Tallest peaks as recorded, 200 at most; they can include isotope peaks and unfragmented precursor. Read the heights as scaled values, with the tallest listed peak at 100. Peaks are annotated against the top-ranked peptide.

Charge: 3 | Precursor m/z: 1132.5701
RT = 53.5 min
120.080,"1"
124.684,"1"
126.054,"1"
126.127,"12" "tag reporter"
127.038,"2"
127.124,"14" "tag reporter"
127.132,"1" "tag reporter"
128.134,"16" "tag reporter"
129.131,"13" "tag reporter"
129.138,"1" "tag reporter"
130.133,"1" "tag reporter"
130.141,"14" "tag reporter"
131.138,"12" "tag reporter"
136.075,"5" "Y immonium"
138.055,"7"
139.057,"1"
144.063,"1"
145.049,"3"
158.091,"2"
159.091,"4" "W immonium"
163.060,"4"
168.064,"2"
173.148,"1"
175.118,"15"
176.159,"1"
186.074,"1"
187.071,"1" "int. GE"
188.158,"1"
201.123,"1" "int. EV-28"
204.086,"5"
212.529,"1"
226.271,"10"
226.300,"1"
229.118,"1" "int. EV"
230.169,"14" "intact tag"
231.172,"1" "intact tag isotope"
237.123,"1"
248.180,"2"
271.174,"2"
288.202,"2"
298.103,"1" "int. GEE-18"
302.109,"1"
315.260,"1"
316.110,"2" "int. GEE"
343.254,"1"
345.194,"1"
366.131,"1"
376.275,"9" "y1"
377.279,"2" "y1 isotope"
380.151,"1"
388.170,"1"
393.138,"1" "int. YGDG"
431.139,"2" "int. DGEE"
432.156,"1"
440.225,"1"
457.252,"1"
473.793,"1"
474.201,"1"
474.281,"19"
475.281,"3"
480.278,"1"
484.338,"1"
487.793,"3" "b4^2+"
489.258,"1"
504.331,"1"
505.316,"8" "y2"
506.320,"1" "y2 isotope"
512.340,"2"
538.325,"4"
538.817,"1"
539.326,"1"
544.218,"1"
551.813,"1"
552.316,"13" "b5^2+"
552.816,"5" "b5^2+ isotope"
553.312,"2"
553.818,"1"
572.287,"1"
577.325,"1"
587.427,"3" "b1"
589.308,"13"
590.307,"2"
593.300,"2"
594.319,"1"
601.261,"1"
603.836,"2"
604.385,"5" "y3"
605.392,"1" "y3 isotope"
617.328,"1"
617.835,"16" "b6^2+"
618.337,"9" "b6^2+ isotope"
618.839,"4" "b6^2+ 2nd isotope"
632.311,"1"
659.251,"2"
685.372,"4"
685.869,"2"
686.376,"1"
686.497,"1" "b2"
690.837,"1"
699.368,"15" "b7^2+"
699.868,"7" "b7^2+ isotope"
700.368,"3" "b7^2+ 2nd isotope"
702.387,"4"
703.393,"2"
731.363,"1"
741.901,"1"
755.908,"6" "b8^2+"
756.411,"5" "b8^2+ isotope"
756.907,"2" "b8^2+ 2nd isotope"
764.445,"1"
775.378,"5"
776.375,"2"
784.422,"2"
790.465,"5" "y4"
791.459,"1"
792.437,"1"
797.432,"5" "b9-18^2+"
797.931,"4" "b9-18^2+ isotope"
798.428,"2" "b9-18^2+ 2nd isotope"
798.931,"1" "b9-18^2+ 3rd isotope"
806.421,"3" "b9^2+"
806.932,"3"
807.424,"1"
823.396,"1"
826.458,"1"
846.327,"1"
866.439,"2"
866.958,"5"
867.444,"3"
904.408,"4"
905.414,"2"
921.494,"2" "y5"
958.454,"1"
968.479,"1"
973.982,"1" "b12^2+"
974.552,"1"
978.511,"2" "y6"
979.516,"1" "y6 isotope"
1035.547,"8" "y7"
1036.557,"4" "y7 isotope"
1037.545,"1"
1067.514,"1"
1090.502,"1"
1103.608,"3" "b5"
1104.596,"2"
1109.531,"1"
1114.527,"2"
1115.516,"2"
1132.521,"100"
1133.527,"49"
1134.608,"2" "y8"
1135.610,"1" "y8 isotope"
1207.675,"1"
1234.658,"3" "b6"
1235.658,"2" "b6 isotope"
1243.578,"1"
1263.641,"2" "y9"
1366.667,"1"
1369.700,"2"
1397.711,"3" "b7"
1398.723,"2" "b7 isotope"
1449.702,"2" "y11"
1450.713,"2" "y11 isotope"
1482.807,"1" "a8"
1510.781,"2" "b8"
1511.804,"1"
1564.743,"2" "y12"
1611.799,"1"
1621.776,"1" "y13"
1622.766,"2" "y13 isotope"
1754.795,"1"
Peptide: [+229.1629]-K[+229.1629]VC[+57.0215]QEMYLTYGDGEEVGGMWVEK[+229.1629] - 99%
Modified residues: a TMT 6/10/11-plex tag on the N-terminus, a TMT 6/10/11-plex tag on K1, carbamidomethylation on C3 and a TMT 6/10/11-plex tag on K23 | Formula: C142[13C]12H238N31[15N]3O45S3 | Matched intensity: 45% | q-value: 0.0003 | Protein: Cytoplasmic dynein 1 heavy chain 1 (DYNC1H1, Q14204) | Residues: 2184-2206 | Protein's organism: Homo sapiens | Observed mass: 3394.688 Da | Order not fixed by the main ion series: C3-Q4, G13-E14

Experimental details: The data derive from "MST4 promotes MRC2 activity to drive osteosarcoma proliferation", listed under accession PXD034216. The biological material was derived from Homo sapiens. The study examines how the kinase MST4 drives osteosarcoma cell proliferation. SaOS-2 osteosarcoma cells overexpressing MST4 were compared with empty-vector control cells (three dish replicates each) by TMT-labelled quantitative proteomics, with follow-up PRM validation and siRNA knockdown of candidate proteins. Recorded for this sample: strain: SaOS-2; material: osteosarcoma cells; tmt mix: MST4 overexpression and empty vector control, three replicates each. The proteins had been digested by trypsin. Measured on Orbitrap Fusion (HCD).